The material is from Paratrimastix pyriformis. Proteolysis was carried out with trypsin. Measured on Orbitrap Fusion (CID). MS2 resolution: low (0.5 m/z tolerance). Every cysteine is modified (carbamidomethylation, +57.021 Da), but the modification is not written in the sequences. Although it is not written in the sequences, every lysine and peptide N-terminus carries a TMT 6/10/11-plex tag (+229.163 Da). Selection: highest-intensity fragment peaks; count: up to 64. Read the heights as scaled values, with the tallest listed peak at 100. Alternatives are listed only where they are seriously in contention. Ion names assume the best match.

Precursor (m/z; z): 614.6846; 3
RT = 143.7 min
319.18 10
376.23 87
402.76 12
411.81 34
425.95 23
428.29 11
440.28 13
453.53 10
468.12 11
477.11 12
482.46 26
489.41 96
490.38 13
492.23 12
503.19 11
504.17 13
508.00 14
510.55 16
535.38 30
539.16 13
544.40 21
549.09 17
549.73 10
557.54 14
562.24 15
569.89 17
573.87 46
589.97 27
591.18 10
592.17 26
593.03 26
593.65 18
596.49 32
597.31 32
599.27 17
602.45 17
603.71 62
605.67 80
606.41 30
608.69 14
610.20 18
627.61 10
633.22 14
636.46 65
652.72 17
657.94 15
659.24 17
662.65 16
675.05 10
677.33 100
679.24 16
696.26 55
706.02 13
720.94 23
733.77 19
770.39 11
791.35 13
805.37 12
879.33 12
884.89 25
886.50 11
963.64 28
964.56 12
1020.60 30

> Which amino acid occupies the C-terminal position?
It is lysine (K).

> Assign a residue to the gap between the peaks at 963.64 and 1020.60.
The difference is 56.96, which corresponds to glycine (G), residue mass 57.02.

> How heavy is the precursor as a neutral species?
With 1.00728 as the proton mass, (m/z − 1.00728) × 3 = 1841.032 Da.

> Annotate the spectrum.
376.23 is y1; 489.41 is y2; 636.46 is y3; 411.81 is y4²⁺; 573.87 is y8²⁺; 425.95 is b6²⁺; 963.64 is b7; 482.46 is b7²⁺; 1020.60 is b8; 603.71 is b9²⁺; 677.33 is b10²⁺; 490.38 is y2 iso1; 964.56 is b7 iso1

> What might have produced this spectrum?
VGYFPGLGWM(ox)LK
Probability: 99%
Other possibilities: none close